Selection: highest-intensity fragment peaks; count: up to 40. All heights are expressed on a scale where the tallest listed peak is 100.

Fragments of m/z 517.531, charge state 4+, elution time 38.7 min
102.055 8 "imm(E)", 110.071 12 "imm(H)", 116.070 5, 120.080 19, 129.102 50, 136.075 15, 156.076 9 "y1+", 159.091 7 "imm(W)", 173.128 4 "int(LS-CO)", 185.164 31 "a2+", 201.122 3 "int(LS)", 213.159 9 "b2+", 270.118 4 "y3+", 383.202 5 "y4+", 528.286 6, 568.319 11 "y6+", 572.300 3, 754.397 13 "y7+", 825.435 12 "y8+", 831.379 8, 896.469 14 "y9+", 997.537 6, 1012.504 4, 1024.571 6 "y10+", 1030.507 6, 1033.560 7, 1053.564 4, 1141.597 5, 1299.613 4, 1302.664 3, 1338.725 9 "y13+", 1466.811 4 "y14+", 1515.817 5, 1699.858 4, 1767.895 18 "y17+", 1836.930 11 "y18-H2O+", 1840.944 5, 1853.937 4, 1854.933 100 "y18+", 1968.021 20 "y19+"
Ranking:
#1 VLSGEDKSNIKAAWGKIGGH 99%
Monoisotopic mass: 2066.0909 Da
Cleavages seen: 13 of 19
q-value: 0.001
Measured neutral mass: 2066.095 Da

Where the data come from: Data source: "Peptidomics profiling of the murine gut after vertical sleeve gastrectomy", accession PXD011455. Species sampled: Mus musculus. Conditions of this sample: extract: 80% acetonitrile supernatant, HLB solid phase extraction, reduced and alkylated peptides. These are peptides measured without any protease digest. Source instrument: Q Exactive.